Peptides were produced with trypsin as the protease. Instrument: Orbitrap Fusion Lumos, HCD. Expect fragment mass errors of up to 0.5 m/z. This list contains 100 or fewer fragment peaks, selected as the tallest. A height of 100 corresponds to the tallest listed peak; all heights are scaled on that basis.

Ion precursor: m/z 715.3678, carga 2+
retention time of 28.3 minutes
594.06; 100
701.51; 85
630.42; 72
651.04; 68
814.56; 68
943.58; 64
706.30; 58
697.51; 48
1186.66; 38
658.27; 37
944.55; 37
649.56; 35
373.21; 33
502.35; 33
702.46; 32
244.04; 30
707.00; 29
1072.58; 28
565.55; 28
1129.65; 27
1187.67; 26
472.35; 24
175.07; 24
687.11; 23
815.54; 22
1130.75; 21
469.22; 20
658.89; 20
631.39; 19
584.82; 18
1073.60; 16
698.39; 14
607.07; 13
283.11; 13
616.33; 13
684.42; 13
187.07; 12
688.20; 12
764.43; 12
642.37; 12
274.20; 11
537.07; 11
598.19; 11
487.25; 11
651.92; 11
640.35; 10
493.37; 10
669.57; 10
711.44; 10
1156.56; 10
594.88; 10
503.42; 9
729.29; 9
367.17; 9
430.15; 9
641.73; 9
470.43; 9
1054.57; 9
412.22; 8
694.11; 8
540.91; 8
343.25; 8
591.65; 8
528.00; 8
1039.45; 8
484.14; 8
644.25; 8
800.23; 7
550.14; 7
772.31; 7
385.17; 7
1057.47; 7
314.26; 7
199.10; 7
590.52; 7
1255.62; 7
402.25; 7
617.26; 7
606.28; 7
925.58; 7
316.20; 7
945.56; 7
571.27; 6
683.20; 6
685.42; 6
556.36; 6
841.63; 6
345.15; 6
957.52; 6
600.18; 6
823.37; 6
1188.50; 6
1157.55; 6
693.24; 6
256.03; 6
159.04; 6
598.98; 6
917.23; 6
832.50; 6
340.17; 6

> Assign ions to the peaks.
175.07 [y1] | 244.04 [b3] | 274.20 [y2] | 283.11 [b4-H2O] | 340.17 [b5-H2O] | 373.21 [y3] | 469.22 [b6-H2O] | 472.35 [y8^2] | 487.25 [b6] | 502.35 [y4] | 503.42 [y4 iso1] | 537.07 [y9^2] | 565.55 [y10^2] | 594.06 [y11^2] | 598.19 [b7-H2O] | 616.33 [b7] | 630.42 [y5] | 631.39 [y5 iso1] | 658.27 [y12^2] | 684.42 [y6-NH3] | 685.42 [y6-NH3 iso1] | 687.11 [y13^2] | 701.51 [y6] | 702.46 [y6 iso1] | 706.30 [parent-H2O^2] | 729.29 [b8] | 800.23 [b9] | 814.56 [y7] | 815.54 [y7 iso1] | 925.58 [y8-H2O] | 943.58 [y8] | 944.55 [y8 iso1] | 1039.45 [b11-H2O] | 1054.57 [y9-H2O] | 1057.47 [b11] | 1072.58 [y9] | 1073.60 [y9 iso1] | 1129.65 [y10] | 1130.75 [y10 iso1] | 1156.56 [b12] | 1157.55 [b12 iso1] | 1186.66 [y11] | 1187.67 [y11 iso1] | 1255.62 [b13]

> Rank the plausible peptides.
GGEGGEELAKEVVR, probability 99%

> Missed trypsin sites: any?
1 missed, following K10.

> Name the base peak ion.
m/z 594.06 represents y11^2, namely the last 11 residues (GGEELAKEVVR), charge 2+.

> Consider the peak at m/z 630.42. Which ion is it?
The peak at m/z 630.42 belongs to y5, i.e. the last 5 residues (KEVVR), charge 1+.

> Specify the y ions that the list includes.
y1, y2, y3, y4, y5, y6, y7, y8, y9, y10, y11, y12 and y13.